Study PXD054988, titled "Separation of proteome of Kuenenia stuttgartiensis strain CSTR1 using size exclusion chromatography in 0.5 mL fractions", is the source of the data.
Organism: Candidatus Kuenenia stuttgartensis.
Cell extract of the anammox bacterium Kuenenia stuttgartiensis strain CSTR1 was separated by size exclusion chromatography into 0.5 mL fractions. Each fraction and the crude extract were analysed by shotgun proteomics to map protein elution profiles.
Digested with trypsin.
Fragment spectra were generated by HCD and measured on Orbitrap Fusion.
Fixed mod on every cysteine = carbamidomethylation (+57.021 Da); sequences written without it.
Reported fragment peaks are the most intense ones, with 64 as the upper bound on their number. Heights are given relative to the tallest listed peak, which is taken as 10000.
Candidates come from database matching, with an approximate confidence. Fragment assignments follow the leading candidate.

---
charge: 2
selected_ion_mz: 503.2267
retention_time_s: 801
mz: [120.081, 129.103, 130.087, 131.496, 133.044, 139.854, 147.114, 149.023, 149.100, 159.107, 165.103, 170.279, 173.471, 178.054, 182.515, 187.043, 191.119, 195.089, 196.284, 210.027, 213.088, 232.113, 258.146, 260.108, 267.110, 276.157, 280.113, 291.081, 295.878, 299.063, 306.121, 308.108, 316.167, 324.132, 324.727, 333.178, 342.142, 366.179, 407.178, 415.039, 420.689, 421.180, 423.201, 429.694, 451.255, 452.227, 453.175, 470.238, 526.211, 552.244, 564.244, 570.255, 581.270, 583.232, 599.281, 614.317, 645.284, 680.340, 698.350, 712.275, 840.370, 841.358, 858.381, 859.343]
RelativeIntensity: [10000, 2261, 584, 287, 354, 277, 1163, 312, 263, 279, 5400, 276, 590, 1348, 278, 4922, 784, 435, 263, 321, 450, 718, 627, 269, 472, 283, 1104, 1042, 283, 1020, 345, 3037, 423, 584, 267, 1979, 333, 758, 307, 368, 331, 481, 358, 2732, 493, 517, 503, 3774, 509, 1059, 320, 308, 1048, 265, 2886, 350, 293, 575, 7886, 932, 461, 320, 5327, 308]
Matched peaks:
immonium F 120.081
y6 698.350
y7 858.381
y4 470.238
b2 308.108
y5 599.281
y7 2+ 429.694
y1-H2O 129.103
y3 333.178
y1 147.114
a2 280.113
y5-H2O 581.270
int VEH 366.179
int CV-CO 232.113
y2-H2O 258.146
y1-NH3 130.087
int EHG 324.132
y6-H2O 680.340
y4-H2O 452.227
int CVEH 526.211
int EHGE 453.175
y7-NH3 2+ 421.180
int EH 267.110
y7-H2O 840.370
int HG 195.089
int VEHG 423.201
immonium C(cam) 133.044
int EHG-H2O 306.121
y7-H2O 2+ 420.689
y7-NH3 841.358
b7 859.343
b3 407.178
y2 276.157
int CV 260.108
Putative peptide: FCVEHGEK - 99%
Precursor mass error: +0.3 ppm
Explained intensity: 69%
Bond coverage: 7 of 7
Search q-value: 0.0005
Measured neutral mass: 1004.439 Da